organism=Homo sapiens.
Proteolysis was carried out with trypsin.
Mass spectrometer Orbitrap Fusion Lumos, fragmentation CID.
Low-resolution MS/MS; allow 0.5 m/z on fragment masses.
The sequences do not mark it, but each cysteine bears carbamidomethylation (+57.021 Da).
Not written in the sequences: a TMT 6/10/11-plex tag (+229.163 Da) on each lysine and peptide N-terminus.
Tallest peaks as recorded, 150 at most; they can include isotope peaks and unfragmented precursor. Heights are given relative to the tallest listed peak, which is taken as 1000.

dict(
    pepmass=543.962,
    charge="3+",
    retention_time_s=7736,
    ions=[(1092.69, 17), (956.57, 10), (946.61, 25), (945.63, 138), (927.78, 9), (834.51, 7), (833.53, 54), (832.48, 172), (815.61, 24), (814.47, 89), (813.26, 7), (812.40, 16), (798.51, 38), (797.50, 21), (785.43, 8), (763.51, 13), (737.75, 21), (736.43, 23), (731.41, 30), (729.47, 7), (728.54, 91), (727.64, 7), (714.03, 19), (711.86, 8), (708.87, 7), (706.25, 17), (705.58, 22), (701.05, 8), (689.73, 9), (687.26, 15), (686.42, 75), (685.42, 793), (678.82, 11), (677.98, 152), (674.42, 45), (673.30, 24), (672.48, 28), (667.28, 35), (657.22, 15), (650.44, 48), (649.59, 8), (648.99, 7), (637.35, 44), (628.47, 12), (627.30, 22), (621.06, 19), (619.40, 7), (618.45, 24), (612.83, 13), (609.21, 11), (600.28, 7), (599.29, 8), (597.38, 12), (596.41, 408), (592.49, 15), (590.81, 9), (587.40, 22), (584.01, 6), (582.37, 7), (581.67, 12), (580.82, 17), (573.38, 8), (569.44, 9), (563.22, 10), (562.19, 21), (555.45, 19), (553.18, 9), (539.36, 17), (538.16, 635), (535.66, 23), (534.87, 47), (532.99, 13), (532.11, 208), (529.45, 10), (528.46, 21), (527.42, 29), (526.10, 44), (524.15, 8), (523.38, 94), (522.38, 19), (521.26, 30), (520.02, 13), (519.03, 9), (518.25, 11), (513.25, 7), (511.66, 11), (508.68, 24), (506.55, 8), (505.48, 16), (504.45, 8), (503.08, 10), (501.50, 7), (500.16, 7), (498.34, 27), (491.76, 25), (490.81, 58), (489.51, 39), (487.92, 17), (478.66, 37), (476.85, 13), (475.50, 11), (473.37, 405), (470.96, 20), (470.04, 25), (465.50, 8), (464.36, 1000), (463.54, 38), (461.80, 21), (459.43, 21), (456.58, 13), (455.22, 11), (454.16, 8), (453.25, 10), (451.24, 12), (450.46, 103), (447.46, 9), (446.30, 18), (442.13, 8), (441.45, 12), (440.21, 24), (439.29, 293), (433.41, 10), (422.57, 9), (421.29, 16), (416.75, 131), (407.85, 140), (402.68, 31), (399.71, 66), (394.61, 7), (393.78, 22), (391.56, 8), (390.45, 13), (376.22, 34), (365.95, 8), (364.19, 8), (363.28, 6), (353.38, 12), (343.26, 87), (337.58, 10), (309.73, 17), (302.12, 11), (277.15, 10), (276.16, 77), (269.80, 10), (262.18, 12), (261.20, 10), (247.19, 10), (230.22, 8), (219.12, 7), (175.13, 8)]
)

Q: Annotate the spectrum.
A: y2 +TR = 276.16 | y3 +Y = 439.29 | y5 +FV = 685.42 | y5^2+ = 343.26 | y6 +L = 798.51 | y6^2+ = 399.71 | y7^2+ +T = 450.46 | y11^2+ = 650.44 | b4 = 674.42 | b5 +G = 731.41 | b6 +T = 832.48 | b6^2+ = 416.75 | b7 +L = 945.63 | b7^2+ = 473.37 | b9^2+ +FV = 596.41 | b10^2+ +Y = 677.98 | b11^2+ +T = 728.54 | b3-H2O = 527.42 | b6-H2O = 814.47 | b6-H2O^2+ = 407.85 | b7-H2O^2+ = 464.36 | b9-H2O^2+ = 587.40 | y3 iso1 = 440.21 | y5 iso1 = 686.42 | b6-H2O iso1 = 815.61 | b6 iso1 = 833.53 | b7 iso1 = 946.61

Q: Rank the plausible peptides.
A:
* TDVEGTLFVYTR	confident, 99%

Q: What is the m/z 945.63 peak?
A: m/z 945.63 corresponds to b7, i.e. the first 7 residues (TDVEGTL), charge 1+.